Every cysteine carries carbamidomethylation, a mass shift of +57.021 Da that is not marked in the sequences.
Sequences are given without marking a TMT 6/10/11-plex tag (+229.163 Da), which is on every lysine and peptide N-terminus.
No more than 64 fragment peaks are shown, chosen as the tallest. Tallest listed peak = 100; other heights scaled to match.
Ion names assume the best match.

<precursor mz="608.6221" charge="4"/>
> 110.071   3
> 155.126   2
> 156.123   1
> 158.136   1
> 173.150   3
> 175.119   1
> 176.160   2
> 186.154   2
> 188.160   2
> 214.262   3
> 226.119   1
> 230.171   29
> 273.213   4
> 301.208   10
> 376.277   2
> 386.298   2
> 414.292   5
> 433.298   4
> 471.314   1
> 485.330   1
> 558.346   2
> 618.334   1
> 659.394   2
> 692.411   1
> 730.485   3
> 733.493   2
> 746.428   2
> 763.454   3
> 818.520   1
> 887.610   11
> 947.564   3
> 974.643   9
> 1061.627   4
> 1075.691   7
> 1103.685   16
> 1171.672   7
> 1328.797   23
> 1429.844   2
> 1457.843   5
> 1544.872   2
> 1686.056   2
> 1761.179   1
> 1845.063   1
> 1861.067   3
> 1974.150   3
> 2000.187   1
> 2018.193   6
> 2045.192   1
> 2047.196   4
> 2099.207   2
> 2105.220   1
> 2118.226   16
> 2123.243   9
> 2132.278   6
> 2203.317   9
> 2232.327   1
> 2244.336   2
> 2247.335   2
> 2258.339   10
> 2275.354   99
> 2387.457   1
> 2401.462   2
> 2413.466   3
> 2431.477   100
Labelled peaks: tag ion = 230.171, a(1) = 273.213, b(1) = 301.208, y(1) = 376.277, a(2) = 386.298, b(2) = 414.292, y(2) = 433.298, b(3) = 471.314, b(4) = 558.346, b(5) = 659.394, b(6) = 746.428, y(4) = 887.610, y(5) = 974.643, a(7) = 1075.691, b(7) = 1103.685, b(9) = 1328.797, a(10) = 1429.844, b(10) = 1457.843, b(11) = 1544.872, y(9) = 1686.056, y(13)-H2O = 2000.187, y(13) = 2018.193, parent = 2431.477
Best match: AIGSTSKPQESPKGK (very strong, 99%)
Molecular formula: C96[13C]16H191N23[15N]4O31
Calculated monoisotopic mass: 2430.4617 Da
Error: -1.0 ppm
Explained intensity: 52%
Bonds covered: 12 of 14
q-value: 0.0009
Precursor neutral mass: 2430.459 Da
Order not shown by the fragments: P8-Q9, P12-K13

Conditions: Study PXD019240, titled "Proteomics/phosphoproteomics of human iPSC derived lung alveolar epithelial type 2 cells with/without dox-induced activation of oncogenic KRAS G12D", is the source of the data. Material from Homo sapiens was analysed. Conditions of this sample: strain: iPSC line with NKX2-1 GFP and SFTPC tdTomato reporters; material: iPSC-derived alveolar epithelial type 2 cells; genotype: doxycycline-inducible KRAS G12D in AAVS1; extract: whole proteome; tmt mix: doxycycline vs vehicle. Digestion enzyme: trypsin. Instrument for these spectra: Q Exactive HF-X. Fragment m/z values are singly charged equivalents where a charge could be assigned, and as recorded otherwise.